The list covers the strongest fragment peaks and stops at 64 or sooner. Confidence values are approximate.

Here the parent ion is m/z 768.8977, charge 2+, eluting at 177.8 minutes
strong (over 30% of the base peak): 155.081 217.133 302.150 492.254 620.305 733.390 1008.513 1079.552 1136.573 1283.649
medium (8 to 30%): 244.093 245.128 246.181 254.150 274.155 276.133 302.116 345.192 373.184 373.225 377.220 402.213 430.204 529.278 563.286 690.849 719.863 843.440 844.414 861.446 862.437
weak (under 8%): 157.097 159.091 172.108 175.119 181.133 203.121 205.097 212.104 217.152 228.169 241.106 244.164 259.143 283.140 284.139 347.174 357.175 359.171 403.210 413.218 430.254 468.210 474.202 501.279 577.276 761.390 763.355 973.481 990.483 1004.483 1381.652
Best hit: VGPFGAFQLGADMVK (secure, 99%)
Molecular formula: C71H109N17O19S | Calculated mass: 1535.7806 Da | Share of listed intensity explained: 78% | Cleavages seen: 12 of 14 | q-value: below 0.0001 | Source protein: NADH-quinone oxidoreductase subunit H (nuoH, Q9I0J5) | Measured neutral mass: 1535.781 Da
Fragment annotation: 246.181 y2 +VK, 377.220 y3 +M, 492.254 y4 +D, 563.286 y5 +A, 620.305 y6 +G, 733.390 y7 +L, 861.446 y8 +Q, 1008.513 y9 +F, 1079.552 y10 +A, 1136.573 y11 +G, 1283.649 y12 +F, 690.849 y13++ +P, 157.097 b2 +VG, 254.150 b3 +P, 529.278 b6 +FGA, 228.169 y2-H2O, 843.440 y8-H2O, 844.414 y8-NH3, 501.279 a6, 155.081 GP internal, 205.097 FG internal, 217.133 PF-CO internal, 244.093 GAD internal, 245.128 PF internal, 276.133 FQ internal, 302.150 GPF internal, 357.175 LGAD internal, 359.171 GPFG internal, 373.184 PFGA internal

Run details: Organism(s): Pseudomonas aeruginosa PAO1. Sample conditions: material: cells; medium: M9 minimal medium; time: 16 h (mid-log phase). Proteins were proteolysed with trypsin. Instrument for these spectra: Q Exactive.